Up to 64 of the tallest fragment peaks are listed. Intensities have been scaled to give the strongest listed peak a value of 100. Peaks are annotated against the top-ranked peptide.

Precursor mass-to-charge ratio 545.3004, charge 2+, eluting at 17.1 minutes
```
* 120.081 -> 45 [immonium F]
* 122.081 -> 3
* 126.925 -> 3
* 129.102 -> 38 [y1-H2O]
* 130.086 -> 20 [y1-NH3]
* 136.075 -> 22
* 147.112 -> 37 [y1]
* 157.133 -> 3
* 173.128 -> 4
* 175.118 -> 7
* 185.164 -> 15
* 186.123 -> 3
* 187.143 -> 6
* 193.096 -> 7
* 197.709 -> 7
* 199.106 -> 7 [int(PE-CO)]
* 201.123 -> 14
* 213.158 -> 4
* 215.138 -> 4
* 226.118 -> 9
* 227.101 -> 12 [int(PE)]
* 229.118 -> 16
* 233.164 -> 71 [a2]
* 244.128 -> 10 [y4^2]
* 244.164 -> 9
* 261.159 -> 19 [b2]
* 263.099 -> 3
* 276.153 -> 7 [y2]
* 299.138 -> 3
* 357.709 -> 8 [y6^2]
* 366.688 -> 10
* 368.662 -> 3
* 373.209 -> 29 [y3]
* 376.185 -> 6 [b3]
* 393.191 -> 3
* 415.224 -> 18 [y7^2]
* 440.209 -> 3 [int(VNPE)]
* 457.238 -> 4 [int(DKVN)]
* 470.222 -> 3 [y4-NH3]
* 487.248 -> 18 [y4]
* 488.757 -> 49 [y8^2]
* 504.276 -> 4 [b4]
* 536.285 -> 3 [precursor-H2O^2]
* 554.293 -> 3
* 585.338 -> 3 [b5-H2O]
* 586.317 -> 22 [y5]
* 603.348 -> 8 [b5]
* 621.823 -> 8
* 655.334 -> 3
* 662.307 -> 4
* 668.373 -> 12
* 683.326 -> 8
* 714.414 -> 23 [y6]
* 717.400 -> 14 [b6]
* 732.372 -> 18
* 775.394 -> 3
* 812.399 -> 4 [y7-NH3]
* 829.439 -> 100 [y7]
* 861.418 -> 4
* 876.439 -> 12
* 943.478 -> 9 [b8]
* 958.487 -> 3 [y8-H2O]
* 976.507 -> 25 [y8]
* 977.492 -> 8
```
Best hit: LFDKVNPEK (99%)
Modified residues: none
Chemical formula: C50H80N12O15
Precursor mass error: -0.3 ppm
Cleavages seen: 8 of 8
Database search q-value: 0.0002
Observed mass: 1088.586 Da

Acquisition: Protease for the digest: trypsin. Fragmentation type: HCD.